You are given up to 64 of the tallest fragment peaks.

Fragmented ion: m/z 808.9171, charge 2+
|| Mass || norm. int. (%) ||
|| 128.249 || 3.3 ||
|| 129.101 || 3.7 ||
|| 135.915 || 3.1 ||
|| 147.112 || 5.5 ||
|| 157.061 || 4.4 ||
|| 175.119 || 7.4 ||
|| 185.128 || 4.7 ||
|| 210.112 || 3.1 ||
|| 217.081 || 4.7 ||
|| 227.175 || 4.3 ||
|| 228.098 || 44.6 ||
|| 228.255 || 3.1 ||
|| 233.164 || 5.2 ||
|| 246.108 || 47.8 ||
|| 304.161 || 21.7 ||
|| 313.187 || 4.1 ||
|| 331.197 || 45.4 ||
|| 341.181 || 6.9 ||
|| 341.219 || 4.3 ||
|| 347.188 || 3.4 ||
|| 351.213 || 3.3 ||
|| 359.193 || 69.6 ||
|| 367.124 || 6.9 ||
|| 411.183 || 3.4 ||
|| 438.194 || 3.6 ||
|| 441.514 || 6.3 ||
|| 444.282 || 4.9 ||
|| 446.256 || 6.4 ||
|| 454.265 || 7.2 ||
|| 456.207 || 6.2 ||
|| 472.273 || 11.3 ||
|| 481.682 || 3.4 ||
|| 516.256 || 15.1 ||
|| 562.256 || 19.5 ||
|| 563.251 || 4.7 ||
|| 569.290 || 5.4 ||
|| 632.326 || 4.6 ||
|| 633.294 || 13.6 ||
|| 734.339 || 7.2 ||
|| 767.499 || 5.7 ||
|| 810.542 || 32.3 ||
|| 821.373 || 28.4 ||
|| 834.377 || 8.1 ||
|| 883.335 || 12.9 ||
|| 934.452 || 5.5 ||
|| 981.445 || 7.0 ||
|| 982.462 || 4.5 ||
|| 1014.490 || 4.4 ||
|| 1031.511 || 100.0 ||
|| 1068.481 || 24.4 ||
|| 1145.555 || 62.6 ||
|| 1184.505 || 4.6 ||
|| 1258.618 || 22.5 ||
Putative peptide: SSAIINPLSTAGNSER, almost certain, 99%
Molecular formula: C66H113N21O26; Theoretical neutral mass: 1615.8166 Da; Error: +1.9 ppm; Intensity explained: 76%; Species: Homo sapiens; Observed mass: 1615.820 Da
Fragment assignments: y1 = 175.119; y2 = 304.161; y5 = 562.256; y6 = 633.294; y7 = 734.339; y8 = 821.373; y8^2 = 411.183; y9 = 934.452; y10 = 1031.511; y10^2 = 516.256; y11 = 1145.555; y12 = 1258.618; b3 = 246.108; b4 = 359.193; b5 = 472.273; y10-17 = 1014.490; b2-18 = 157.061; b3-18 = 228.098; b4-18 = 341.181; b5-18 = 454.265; b6-17 = 569.290; a4 = 331.197; a5 = 444.282; internal-AI = 185.128; internal-SE = 217.081; internal-II = 227.175; internal-IIN = 341.219
Probably mixed in: EGSEFSFSDGEVAEK (2+, m/z 809.35): y1 = 147.112; y4 = 446.256; y6 = 632.326; y8 = 834.377; y9 = 981.445; y10 = 1068.481

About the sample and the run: Species sampled: Homo sapiens. Recorded for this sample: extract: multidrug inhibitor bead kinase enrichment; method: 2 m monolithic silica-C18 column, Q Exactive. Fragmentation = HCD.